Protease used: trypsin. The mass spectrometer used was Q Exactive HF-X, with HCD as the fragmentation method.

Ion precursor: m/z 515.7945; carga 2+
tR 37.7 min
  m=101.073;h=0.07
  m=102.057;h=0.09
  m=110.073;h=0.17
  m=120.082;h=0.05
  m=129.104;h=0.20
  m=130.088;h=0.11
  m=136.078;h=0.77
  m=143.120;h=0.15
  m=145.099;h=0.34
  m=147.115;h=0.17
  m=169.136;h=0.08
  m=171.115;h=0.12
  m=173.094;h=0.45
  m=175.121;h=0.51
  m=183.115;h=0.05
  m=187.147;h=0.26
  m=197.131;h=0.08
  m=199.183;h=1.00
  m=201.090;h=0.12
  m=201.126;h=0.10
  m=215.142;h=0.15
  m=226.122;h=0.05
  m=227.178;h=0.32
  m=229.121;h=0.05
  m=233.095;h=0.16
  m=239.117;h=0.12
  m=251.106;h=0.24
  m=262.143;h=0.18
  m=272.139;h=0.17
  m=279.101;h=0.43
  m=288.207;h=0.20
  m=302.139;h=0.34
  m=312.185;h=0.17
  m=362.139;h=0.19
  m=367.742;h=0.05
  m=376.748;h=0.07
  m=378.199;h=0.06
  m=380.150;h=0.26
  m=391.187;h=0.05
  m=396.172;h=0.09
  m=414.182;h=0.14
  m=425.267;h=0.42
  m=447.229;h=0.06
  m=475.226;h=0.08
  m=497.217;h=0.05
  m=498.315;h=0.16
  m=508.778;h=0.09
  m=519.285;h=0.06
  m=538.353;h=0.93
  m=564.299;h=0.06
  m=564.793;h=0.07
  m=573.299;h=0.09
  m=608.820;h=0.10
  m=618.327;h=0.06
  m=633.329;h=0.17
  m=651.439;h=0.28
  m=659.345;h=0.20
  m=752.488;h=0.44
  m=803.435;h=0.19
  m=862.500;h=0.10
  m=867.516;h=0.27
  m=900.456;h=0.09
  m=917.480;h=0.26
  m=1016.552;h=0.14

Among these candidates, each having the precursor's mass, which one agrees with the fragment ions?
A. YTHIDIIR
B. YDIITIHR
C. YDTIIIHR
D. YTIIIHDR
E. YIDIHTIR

C, peptide YDTIIIHR. Matched b and y ions per candidate: 3 for A, 6 for B, 9 for C, 3 for D and 3 for E.

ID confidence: secure, 99%
Fragment annotation: 110.073 (immonium H) | 136.078 (immonium Y) | 175.121 (y1) | 251.106 (a2) | 279.101 (b2) | 312.185 (y2) | 362.139 (b3-H2O) | 367.742 (y6-H2O++) | 376.748 (y6++) | 380.150 (b3) | 425.267 (y3) | 475.226 (b4-H2O) | 538.353 (y4) | 651.439 (y5) | 752.488 (y6) | 867.516 (y7)
Further peaks fit a co-eluting peptide: LLTAEVNGINKEDK (3+, m/z 515.29): 147.115 (y1) | 227.178 (b2) | 262.143 (y2) | 391.187 (y3) | 519.285 (y4) | 633.329 (y5) | 803.435 (y7) | 917.480 (y8) | 1016.552 (y9)